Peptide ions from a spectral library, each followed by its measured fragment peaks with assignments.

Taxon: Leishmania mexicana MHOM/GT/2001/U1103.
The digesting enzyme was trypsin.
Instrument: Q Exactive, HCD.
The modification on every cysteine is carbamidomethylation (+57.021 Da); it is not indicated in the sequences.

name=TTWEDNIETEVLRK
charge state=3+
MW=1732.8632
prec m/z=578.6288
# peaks
185.092[9] b2-H2O
187.087[10]
200.140[7] y3-NH3 2+
203.102[27] b2
213.087[6] ET-H2O internal
216.102[23]
225.102[10]
227.066[9] ED-H2O internal
230.077[19] DN internal
231.098[10] ET internal
245.077[6] ED internal
253.166[6]
260.139[14] TW-CO internal
270.124[5] TW-H2O internal
271.107[9]
286.188[8] y2-NH3
288.134[15] TW internal
288.203[9]
299.102[13]
303.213[11] y2
316.129[12] WE internal
341.109[19] EDN-H2O internal
342.128[5]
359.120[15] EDN internal
371.170[5] b3-H2O
387.271[17]
396.117[8]
399.271[8] y3-NH3
409.172[8]
414.129[13]
416.298[20] y3
426.198[8]
431.156[10] WED internal
472.204[6] EDNI internal
485.274[5]
500.178[7]
515.366[35] y4
516.305[11]
528.171[12]
545.199[7] WEDN internal
599.353[7]
617.360[31]
626.396[5] y5-H2O
627.393[5]
641.256[5]
644.409[31] y5
727.444[6] y6-H2O
728.399[16]
745.456[83] y6
746.436[28]
747.411[7]
856.487[27] y7-H2O
859.486[6]
874.499[100] y7
884.483[8]
969.540[5]
973.535[7]
987.583[16] y8
1088.552[7]
1101.629[17] y9
1199.611[7]
1216.653[26] y10
1328.680[7] y11-NH3
1345.690[16] y11
Assignment confidence: almost certain

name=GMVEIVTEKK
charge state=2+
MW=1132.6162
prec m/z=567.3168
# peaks
183.113[14] VT-H2O internal
185.165[9] IV-CO internal
187.072[7]
189.069[100] b2
197.128[12]
201.123[44] VT internal
203.103[3] TE-CO internal
203.121[13]
213.087[7] TE-H2O internal
213.159[11] IV internal
215.139[18]
225.124[3]
229.118[63] VE internal
231.097[13] TE internal
240.134[48] EK-H2O internal
243.111[13]
243.137[17]
253.094[7]
257.196[15] y2-H2O
258.145[14] EK internal
275.208[67] y2
286.140[3]
288.138[32] b3
296.197[7] IVT-H2O internal
312.155[15] VTE-H2O internal
314.208[8] IVT internal
318.112[7]
324.191[8] VEI-H2O internal
330.166[6] VTE internal
341.183[10] TEK-H2O internal
342.203[27] VEI internal
359.193[22] TEK internal
360.157[5] MVE internal
386.240[23] y3-H2O
389.185[7] a4
404.250[20] y3
407.230[13]
414.744[5] y7-H2O 2+
415.249[5]
417.180[20] b4
425.239[19]
443.254[12]
458.261[8] VTEK internal
473.286[3] y8 2+
476.267[3]
487.286[6] y4-H2O
505.298[70] y4
554.278[12]
572.294[7]
586.357[8] y5-H2O
604.366[75] y5
648.355[8]
666.324[9]
699.439[6] y6-H2O
700.268[5]
717.450[69] y6
718.462[20]
781.348[6]
828.483[22] y7-H2O
846.331[3]
846.492[91] y7
875.434[6]
909.401[5]
945.560[43] y8
Assignment confidence: almost certain

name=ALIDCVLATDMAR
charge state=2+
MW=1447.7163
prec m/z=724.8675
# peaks
183.113[6]
185.128[38] b2
199.180[5] LI-CO internal
201.123[6] ID-CO internal
202.082[4]
227.175[4] LI internal
228.134[4]
229.119[8] ID internal
232.111[14] CV-CO internal
239.175[4]
245.076[4]
246.155[5] y2
256.092[4]
260.106[9] CV internal
276.065[14] DC internal
284.124[15]
284.196[3] VLA internal
288.119[5] ATD internal
298.139[14]
298.212[4] b3
315.167[4]
342.202[5] LID internal
347.102[7]
353.219[3]
355.160[6]
360.172[6] y3-NH3
369.175[4]
373.190[5] CVL internal
375.133[15] DCV internal
377.196[59] y3
389.149[14] IDC internal
397.207[5]
401.202[3] LATD internal
413.240[7] b4
446.172[6]
460.189[4]
468.247[4]
488.217[8] IDCV internal
492.224[13] y4
511.275[13]
559.254[8]
576.248[4] y5-NH3
593.271[26] y5
641.339[4]
646.297[4] y6-H2O
647.279[4] y6-NH3
664.308[65] y6
759.383[4] y7-H2O
760.365[4] y7-NH3
777.392[100] y7
794.387[4]
865.426[6]
870.399[5]
876.460[41] y8
966.471[7]
1036.490[47] y9
1097.513[6]
1110.481[4]
1133.500[3] y10-H2O
1134.506[4] y10-H2O isotope
1151.519[80] y10
1227.568[3]
1244.592[4]
1264.601[17] y11
Assignment confidence: almost certain